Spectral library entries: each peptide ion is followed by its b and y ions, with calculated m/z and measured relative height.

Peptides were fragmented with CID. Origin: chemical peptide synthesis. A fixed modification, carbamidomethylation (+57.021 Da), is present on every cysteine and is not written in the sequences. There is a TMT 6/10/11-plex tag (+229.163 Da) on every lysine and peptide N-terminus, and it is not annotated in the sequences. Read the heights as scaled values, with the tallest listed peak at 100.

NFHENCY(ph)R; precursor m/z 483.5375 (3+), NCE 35
175.119,12 y_1
289.593,1 y_3++
314.674,100 b_3++
344.213,7 b_1
346.615,1 y_4++
379.195,19 b_4++
411.136,3 y_5++
418.149,5 y_2
436.217,12 b_5++
491.282,21 b_2
516.232,2 b_6++
553.200,2 y_7++
578.179,11 y_3
628.340,11 b_3
637.747,9 b_7++
692.222,17 y_4
757.383,2 b_4
821.265,8 y_5

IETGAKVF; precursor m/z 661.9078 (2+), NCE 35
343.254,20 b_1
472.297,35 b_2
490.784,1 y_7++
529.834,60 b_6++
573.345,11 b_3
579.368,100 b_7++
622.413,9 y_3
630.366,8 b_4
693.450,5 y_4
701.403,8 b_5
750.471,18 y_5
851.519,34 y_6
980.561,35 y_7

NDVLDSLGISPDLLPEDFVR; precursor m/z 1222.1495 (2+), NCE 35
421.256,17 y_3
459.240,31 b_2
536.283,8 y_4
558.308,17 b_3
671.393,15 b_4
762.378,40 y_6
786.419,100 b_5
873.452,18 b_6
875.462,13 y_7
986.536,18 b_7
988.546,66 y_8
1043.557,30 b_8
1103.573,6 y_9
1156.641,51 b_9
1200.626,30 y_10
1243.673,17 b_10
1287.658,50 y_11
1400.742,8 y_12
1455.753,35 b_12
1457.763,39 y_13
1568.837,10 b_13
1570.848,8 y_14
1657.880,75 y_15
1681.921,26 b_14
1772.906,11 y_16
1885.991,7 y_17
1908.016,3 b_16
1985.059,10 y_18

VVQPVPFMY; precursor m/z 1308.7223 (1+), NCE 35
428.307,13 b_2
556.366,55 b_3
557.243,15 y_4
653.418,12 b_4
752.487,100 b_5
753.364,14 y_6
849.540,1 b_6
881.423,4 y_7
980.491,2 y_8
996.608,25 b_7
1127.648,48 b_8

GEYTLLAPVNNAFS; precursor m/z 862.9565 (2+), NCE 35
552.241,2 y_5
579.298,2 b_3
680.345,3 b_4
748.362,81 y_7
793.429,8 b_5
819.400,25 y_8
906.513,33 b_6
932.484,5 y_9
977.551,100 b_7
1045.568,2 y_10
1173.672,3 b_9

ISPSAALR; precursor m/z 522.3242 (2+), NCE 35
175.119,30 y_1
288.203,3 y_2
343.254,48 b_1
351.201,1 y_7++
359.240,3 y_3
430.286,34 b_2
517.309,4 y_5
614.371,43 b_4
685.408,38 b_5
701.394,100 y_7
756.445,83 b_6
869.529,59 b_7

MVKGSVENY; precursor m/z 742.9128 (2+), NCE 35
296.124,1 y_2
361.211,11 b_1
437.783,8 b_4++
460.279,8 b_2
481.299,21 b_5++
524.235,16 y_4
530.833,31 b_6++
595.354,78 b_7++
652.376,100 b_8++
668.289,1 y_6
817.537,6 b_3
874.558,2 b_4
961.591,5 b_5
1025.547,13 y_7
1060.659,8 b_6
1124.615,13 y_8
1189.702,6 b_7

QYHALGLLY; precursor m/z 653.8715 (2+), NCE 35
295.165,3 y_2
365.198,11 b_4++
408.249,3 y_3
421.740,10 b_5++
450.250,87 b_6++
506.793,100 b_7++
521.292,3 b_2
563.335,39 b_8++
578.355,2 y_5
658.351,3 b_3
729.388,7 b_4
842.472,8 b_5
899.494,3 b_6
1012.578,6 b_7